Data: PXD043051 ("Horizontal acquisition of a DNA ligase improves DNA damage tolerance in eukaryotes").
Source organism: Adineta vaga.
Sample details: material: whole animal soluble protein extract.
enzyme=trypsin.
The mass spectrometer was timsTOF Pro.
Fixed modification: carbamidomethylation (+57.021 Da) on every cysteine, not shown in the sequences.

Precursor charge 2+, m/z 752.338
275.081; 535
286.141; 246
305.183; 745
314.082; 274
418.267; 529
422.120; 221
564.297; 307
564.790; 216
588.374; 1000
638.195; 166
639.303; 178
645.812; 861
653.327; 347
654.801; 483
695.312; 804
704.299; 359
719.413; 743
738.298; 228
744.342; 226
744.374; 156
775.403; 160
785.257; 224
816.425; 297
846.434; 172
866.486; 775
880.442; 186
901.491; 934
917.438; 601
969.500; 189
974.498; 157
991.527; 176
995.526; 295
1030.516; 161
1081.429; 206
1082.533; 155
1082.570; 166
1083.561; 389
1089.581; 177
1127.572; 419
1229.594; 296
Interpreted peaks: 305.18 is y3, 418.27 is y4, 588.37 is y6, 719.41 is y7, 866.49 is y8, 995.53 is y9, 1082.57 is y10, 1229.59 is y11, 695.31 is y12^2, 275.08 is b2, 422.12 is b3, 638.20 is b5, 785.26 is b6
Candidate peptides:
1. NCM(ox)SEFMGLITGK | 99%
Calculated mass: 1502.6568 Da
Observed mass: 1502.661 Da